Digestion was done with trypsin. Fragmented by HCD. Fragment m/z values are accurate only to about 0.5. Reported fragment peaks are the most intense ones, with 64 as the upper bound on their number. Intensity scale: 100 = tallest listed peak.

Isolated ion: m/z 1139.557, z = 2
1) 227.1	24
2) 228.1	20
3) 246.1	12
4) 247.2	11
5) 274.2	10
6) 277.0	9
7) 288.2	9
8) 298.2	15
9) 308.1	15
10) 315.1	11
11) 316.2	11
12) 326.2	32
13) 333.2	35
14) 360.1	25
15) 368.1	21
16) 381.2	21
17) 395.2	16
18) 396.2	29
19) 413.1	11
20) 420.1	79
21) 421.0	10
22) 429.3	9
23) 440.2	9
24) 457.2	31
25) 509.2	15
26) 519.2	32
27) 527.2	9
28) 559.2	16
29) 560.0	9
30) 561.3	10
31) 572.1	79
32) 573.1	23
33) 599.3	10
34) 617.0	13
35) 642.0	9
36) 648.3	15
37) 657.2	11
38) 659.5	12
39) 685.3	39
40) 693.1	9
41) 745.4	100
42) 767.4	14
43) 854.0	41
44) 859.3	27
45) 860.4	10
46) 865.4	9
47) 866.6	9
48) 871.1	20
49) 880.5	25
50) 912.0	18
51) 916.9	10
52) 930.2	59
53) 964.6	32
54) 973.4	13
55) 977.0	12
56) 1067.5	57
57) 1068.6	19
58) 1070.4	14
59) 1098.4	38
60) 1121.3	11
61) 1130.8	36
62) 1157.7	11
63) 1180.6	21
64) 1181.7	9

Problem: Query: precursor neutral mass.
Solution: Taking the proton mass 1.00728 off the m/z and then multiplying by 2 gives 2277.099 Da.

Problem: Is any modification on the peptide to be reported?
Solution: Reportable modification: yes; cyclisation to pyroglutamate on the N-terminus.

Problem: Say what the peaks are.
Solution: 333.2 [y2 +WK], 420.1 [y3 +S], 519.2 [y4 +V], 648.3 [y5 +E], 745.4 [y6 +P], 859.3 [y7 +N], 1067.5 [y9 +HA], 1180.6 [y10 +L], 659.5 [y11 2+ +H], 854.0 [y14 2+ +IFE], 977.0 [y16 2+ +MD], 326.2 [b3 +(pyro)-QTI], 457.2 [b4 +M], 572.1 [b5 +D], 685.3 [b6 +I], 1098.4 [b9 +FEH], 315.1 [y2-H2O], 308.1 [b3-H2O], 440.2 [b4-NH3], 298.2 [a3], 429.3 [a4], 657.2 [a6], 930.2 [y8 or b16 2+], 1130.8 [parent-H2O 2+], 421.0 [y3 iso1], 573.1 [b5 iso1], 860.4 [y7 iso1], 1068.6 [y9 iso1], 1181.7 [y10 iso1]

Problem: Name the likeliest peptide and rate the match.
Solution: (pyro)-QTIMDIFEHLHANPEVSWK (0.99)